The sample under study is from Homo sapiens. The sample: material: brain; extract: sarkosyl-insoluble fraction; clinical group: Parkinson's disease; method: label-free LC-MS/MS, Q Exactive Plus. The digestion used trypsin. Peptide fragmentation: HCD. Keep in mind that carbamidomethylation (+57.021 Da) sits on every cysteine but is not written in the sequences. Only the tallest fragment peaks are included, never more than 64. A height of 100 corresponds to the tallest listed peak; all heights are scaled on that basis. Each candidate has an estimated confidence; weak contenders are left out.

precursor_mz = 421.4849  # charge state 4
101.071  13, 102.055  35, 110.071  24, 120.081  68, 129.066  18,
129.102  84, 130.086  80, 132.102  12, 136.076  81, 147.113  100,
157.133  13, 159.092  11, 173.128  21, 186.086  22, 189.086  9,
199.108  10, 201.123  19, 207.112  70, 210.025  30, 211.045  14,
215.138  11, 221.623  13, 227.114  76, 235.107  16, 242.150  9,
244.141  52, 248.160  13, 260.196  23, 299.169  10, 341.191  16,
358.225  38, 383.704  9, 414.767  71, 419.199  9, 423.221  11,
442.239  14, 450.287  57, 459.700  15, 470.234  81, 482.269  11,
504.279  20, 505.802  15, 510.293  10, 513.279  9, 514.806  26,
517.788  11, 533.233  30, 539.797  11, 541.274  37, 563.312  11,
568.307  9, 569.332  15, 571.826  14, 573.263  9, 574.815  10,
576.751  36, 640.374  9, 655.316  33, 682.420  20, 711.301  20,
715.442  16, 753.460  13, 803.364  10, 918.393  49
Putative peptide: SRPEANEALERGLLK [99%]
Modifications: none; Molecular formula: C71H123N23O24; Calculated mass: 1681.9111 Da; Mass error: -0.4 ppm; Share of listed intensity explained: 53%; Source protein: Chloride intracellular channel protein 4 (CLIC4, Q9Y696); Species: Homo sapiens; Measured neutral mass: 1681.910 Da; Peptide ends: one end was not made by the enzyme; Order not fixed by the main ion series: S1-R2, E10-L13
Interpreted peaks:
101.071  13 (n/a), 102.055  35 (imm E), 110.071  24 (n/a), 120.081  68 (n/a), 129.066  18 (n/a),
129.102  84 (y1-H2O), 130.086  80 (y1-NH3), 132.102  12 (n/a), 136.076  81 (n/a), 147.113  100 (y1),
157.133  13 (n/a), 159.092  11 (n/a), 173.128  21 (n/a), 186.086  22 (int. AN), 189.086  9 (n/a),
199.108  10 (n/a), 201.123  19 (n/a), 207.112  70 (n/a), 210.025  30 (n/a), 211.045  14 (n/a),
215.138  11 (n/a), 221.623  13 (n/a), 227.114  76 (b2-NH3), 235.107  16 (n/a), 242.150  9 (n/a),
244.141  52 (b2), 248.160  13 (n/a), 260.196  23 (y2), 299.169  10 (n/a), 341.191  16 (b3),
358.225  38 (y6++), 383.704  9 (n/a), 414.767  71 (y7++), 419.199  9 (b8-H2O++), 423.221  11 (n/a),
442.239  14 (a4), 450.287  57 (y8++), 459.700  15 (n/a), 470.234  81 (b4), 482.269  11 (n/a),
504.279  20 (n/a), 505.802  15 (y9-H2O++), 510.293  10 (n/a), 513.279  9 (a5), 514.806  26 (y9++),
517.788  11 (n/a), 533.233  30 (n/a), 539.797  11 (n/a), 541.274  37 (b5), 563.312  11 (y10-NH3++),
568.307  9 (n/a), 569.332  15 (n/a), 571.826  14 (y10++), 573.263  9 (n/a), 574.815  10 (n/a),
576.751  36 (n/a), 640.374  9 (n/a), 655.316  33 (b6), 682.420  20 (n/a), 711.301  20 (n/a),
715.442  16 (y6), 753.460  13 (n/a), 803.364  10 (n/a), 918.393  49 (n/a)